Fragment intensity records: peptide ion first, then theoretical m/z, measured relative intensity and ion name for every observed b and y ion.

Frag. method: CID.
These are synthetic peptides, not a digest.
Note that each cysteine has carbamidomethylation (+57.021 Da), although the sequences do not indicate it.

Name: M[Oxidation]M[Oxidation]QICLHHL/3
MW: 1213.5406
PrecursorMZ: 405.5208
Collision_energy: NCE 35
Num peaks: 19
132.102 5 y(1)
135.084 1 y(2) 2+
260.156 2 y(4) 2+
269.161 6 y(2)
295.078 3 b(2)
340.171 21 y(5) 2+
396.713 100 y(6) 2+
423.137 3 b(3)
460.742 11 y(7) 2+
473.701 2 b(7) 2+
519.304 13 y(4)
534.260 10 y(8) 2+
536.221 8 b(4)
542.230 27 b(8) 2+
679.334 8 y(5)
696.251 4 b(5)
792.419 1 y(6)
809.335 1 b(6)
946.394 1 b(7)

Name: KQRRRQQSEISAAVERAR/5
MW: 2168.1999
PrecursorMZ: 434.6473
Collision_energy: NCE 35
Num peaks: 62
123.582 1 y(2) 2+
129.084 4 b(2) 2+
138.425 1 b(3) 3+
175.119 16 y(1)
190.459 1 b(4) 3+
201.632 24 y(3) 2+
207.135 1 b(3) 2+
234.473 1 y(6) 3+
242.493 2 b(5) 3+
246.156 10 y(2)
257.161 2 b(2)
258.152 2 y(7) 3+
266.154 3 y(4) 2+
285.179 6 b(6) 3+
285.185 6 b(4) 2+
287.163 1 y(8) 3+
315.688 8 y(5) 2+
324.858 5 y(9) 3+
327.865 11 b(7) 3+
351.206 50 y(6) 2+
356.876 11 b(8) 3+
363.236 10 b(5) 2+
386.725 64 y(7) 2+
396.883 5 y(11) 3+
399.890 29 b(9) 3+
402.257 16 y(3)
413.262 16 b(3)
430.241 1 y(8) 2+
437.585 1 b(10) 3+
439.569 2 y(12) 3+
466.596 15 b(11) 3+
482.255 38 y(13) 3+
486.783 40 y(9) 2+
490.275 17 b(12) 3+
513.954 100 b(13) 3+
531.300 16 y(4)
534.289 10 y(14) 3+
534.810 10 b(8) 2+
546.976 13 b(14) 3+
551.304 21 y(10) 2+
589.991 15 b(15) 3+
594.820 17 y(11) 2+
599.332 9 b(9) 2+
630.368 4 y(5)
655.874 2 b(10) 2+
658.849 3 y(12) 2+
665.703 1 b(17) 3+
681.042 1 y(17) 3+
699.390 2 b(11) 2+
701.405 3 y(6)
722.879 1 y(13) 2+
725.464 1 b(5)
734.908 16 b(12) 2+
770.427 13 b(13) 2+
772.442 1 y(7)
819.961 1 b(14) 2+
853.523 1 b(6)
859.474 1 y(8)
884.482 1 b(15) 2+
962.533 1 b(16) 2+
972.559 1 y(9)
1101.601 1 y(10)

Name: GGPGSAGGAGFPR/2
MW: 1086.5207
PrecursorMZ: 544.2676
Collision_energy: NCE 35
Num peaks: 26
175.119 2 y(1)
212.103 1 b(3)
269.124 4 b(4)
272.172 27 y(2)
302.664 1 y(6) 2+
331.174 1 y(7) 2+
356.156 10 b(5)
410.209 2 y(9) 2+
419.240 11 y(3)
427.194 21 b(6)
476.262 21 y(4)
484.215 6 b(7)
487.246 100 y(11) 2+
515.757 8 y(12) 2+
541.237 1 b(8)
547.299 1 y(5)
604.320 19 y(6)
612.274 5 b(9)
661.342 70 y(7)
669.295 5 b(10)
732.379 35 y(8)
816.363 16 b(11)
819.411 12 y(9)
876.432 4 y(10)
913.416 1 b(12)
973.485 1 y(11)

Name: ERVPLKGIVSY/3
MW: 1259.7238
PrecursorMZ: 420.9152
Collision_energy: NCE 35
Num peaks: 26
143.579 1 b(2) 2+
182.081 22 y(1)
193.113 1 b(3) 2+
241.640 1 b(4) 2+
269.113 17 y(2)
286.151 2 b(2)
298.182 1 b(5) 2+
362.229 1 b(6) 2+
368.182 2 y(3)
385.219 4 b(3)
390.237 1 y(7) 2+
390.740 1 b(7) 2+
438.763 2 y(8) 2+
447.282 7 b(8) 2+
488.297 3 y(9) 2+
496.816 48 b(9) 2+
538.287 1 y(5)
540.332 100 b(10) 2+
566.348 1 y(10) 2+
595.356 3 b(5)
666.382 1 y(6)
723.451 1 b(6)
779.466 1 y(7)
780.473 1 b(7)
893.557 1 b(8)
992.625 1 b(9)

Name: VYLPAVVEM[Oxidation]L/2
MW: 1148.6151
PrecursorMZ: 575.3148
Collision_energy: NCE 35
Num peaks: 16
263.139 6 b(2)
279.137 4 y(2)
376.223 9 b(3)
408.180 16 y(3)
473.276 5 b(4)
507.248 84 y(4)
544.313 9 b(5)
606.317 5 y(5)
643.381 100 b(6)
677.354 1 y(6)
742.450 24 b(7)
774.407 16 y(7)
871.492 3 b(8)
887.491 2 y(8)
1018.528 3 b(9)
1050.554 1 y(9)

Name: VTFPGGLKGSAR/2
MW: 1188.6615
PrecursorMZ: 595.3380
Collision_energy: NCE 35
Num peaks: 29
175.119 3 y(1)
201.123 2 b(2)
246.156 1 y(2)
316.198 1 y(6) 2+
333.188 1 y(3)
344.709 1 y(7) 2+
348.192 1 b(3)
373.219 5 y(8) 2+
390.210 7 y(4)
400.737 1 b(8) 2+
421.746 100 y(9) 2+
429.248 1 b(9) 2+
445.245 3 b(4)
472.764 2 b(10) 2+
495.280 52 y(10) 2+
502.266 1 b(5)
508.282 1 b(11) 2+
518.305 6 y(5)
545.804 12 y(11) 2+
631.389 2 y(6)
672.372 2 b(7)
688.410 2 y(7)
745.432 7 y(8)
800.466 2 b(8)
842.484 42 y(9)
857.488 1 b(9)
944.520 1 b(10)
989.553 5 y(10)
1015.557 1 b(11)

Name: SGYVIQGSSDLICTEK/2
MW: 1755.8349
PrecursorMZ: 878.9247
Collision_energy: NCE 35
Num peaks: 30
276.155 1 y(2)
308.124 14 b(3)
377.203 6 y(3)
407.193 20 b(4)
483.234 1 y(8) 2+
520.277 28 b(5)
537.234 49 y(4)
555.261 1 y(10) 2+
619.290 3 y(11) 2+
648.335 16 b(6)
650.318 16 y(5)
675.832 8 y(12) 2+
705.357 7 b(7)
725.366 6 y(13) 2+
763.402 10 y(6)
792.389 7 b(8)
806.898 4 y(14) 2+
835.409 1 y(15) 2+
965.461 20 y(8)
994.448 5 b(10)
1052.493 23 y(9)
1107.532 10 b(11)
1109.514 100 y(10)
1220.616 59 b(12)
1237.573 56 y(11)
1350.657 33 y(12)
1380.646 7 b(13)
1449.725 3 y(13)
1481.694 3 b(14)
1610.737 4 b(15)

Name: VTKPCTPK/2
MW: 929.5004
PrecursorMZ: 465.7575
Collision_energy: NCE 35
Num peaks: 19
147.113 1 y(1)
201.123 6 b(2)
213.639 1 b(4) 2+
244.166 3 y(2)
253.126 1 y(4) 2+
329.218 3 b(3)
344.178 1 b(6) 2+
345.213 1 y(3)
365.699 58 y(6) 2+
392.705 1 b(7) 2+
416.223 30 y(7) 2+
426.271 2 b(4)
505.244 1 y(4)
586.302 1 b(5)
602.297 100 y(5)
687.349 3 b(6)
730.392 27 y(6)
784.402 1 b(7)
831.439 4 y(7)

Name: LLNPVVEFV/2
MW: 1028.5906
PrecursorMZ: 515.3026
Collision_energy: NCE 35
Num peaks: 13
227.175 6 b(2)
265.155 19 y(2)
341.218 29 b(3)
394.197 58 y(3)
438.271 8 b(4)
493.266 53 y(4)
537.340 42 b(5)
592.334 4 y(5)
636.408 100 b(6)
689.387 29 y(6)
765.451 24 b(7)
803.430 6 y(7)
912.519 20 b(8)

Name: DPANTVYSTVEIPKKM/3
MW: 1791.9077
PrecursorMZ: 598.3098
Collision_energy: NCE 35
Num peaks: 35
213.087 9 b(2)
252.154 1 y(4) 2+
278.153 6 y(2)
284.124 16 b(3)
308.696 5 y(5) 2+
373.217 3 y(6) 2+
398.167 11 b(4)
406.248 3 y(3)
422.752 7 y(7) 2+
473.276 9 y(8) 2+
499.215 18 b(5)
503.301 32 y(4)
516.792 32 y(9) 2+
598.283 1 b(6)
598.323 1 y(10) 2+
616.385 11 y(5)
647.857 25 y(11) 2+
698.381 61 y(12) 2+
745.428 18 y(6)
755.403 100 y(13) 2+
758.388 7 b(14) 2+
761.346 8 b(7)
790.921 82 y(14) 2+
822.436 15 b(15) 2+
839.448 7 y(15) 2+
844.496 9 y(7)
848.378 2 b(8)
945.544 2 y(8)
949.426 5 b(9)
1032.576 4 y(9)
1048.495 2 b(10)
1177.537 4 b(11)
1195.639 3 y(10)
1290.621 1 b(12)
1294.708 1 y(11)

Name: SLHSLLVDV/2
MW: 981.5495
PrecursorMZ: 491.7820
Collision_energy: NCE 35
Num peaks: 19
201.123 1 b(2)
213.111 1 b(4) 2+
233.113 60 y(2)
326.195 1 b(6) 2+
332.182 10 y(3)
338.182 1 b(3)
375.729 5 b(7) 2+
425.214 1 b(4)
433.243 88 b(8) 2+
445.266 3 y(4)
448.266 1 y(8) 2+
538.298 4 b(5)
558.350 1 y(5)
645.382 1 y(6)
651.382 27 b(6)
750.451 100 b(7)
782.441 1 y(7)
865.478 33 b(8)
895.525 1 y(8)

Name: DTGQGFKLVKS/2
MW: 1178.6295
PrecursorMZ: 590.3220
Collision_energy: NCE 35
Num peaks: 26
217.082 8 b(2)
234.145 16 y(2)
274.103 1 b(3)
333.213 5 y(3)
361.234 1 y(6) 2+
389.745 1 y(7) 2+
402.162 3 b(4)
424.219 2 b(8) 2+
446.297 8 y(4)
453.774 2 y(8) 2+
459.183 4 b(5)
473.753 5 b(9) 2+
482.285 28 y(9) 2+
532.809 81 y(10) 2+
537.801 14 b(10) 2+
574.392 7 y(5)
606.252 8 b(6)
721.461 6 y(6)
734.347 4 b(7)
778.482 21 y(7)
847.431 20 b(8)
906.541 1 y(8)
946.499 100 b(9)
963.562 7 y(9)
1064.610 1 y(10)
1074.594 1 b(10)

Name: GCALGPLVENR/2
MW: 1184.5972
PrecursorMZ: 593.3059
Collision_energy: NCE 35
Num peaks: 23
175.119 1 y(1)
218.059 4 b(2)
289.096 31 b(3)
289.162 31 y(2)
364.208 1 y(6) 2+
392.719 2 y(7) 2+
402.181 23 b(4)
418.204 25 y(3)
449.261 2 y(8) 2+
459.202 24 b(5)
484.780 7 y(9) 2+
517.273 9 y(4)
556.255 1 b(6)
564.795 2 y(10) 2+
630.357 1 y(5)
669.339 6 b(7)
727.410 56 y(6)
768.407 24 b(8)
784.431 100 y(7)
897.450 35 b(9)
897.515 35 y(8)
968.552 15 y(9)
1011.493 2 b(10)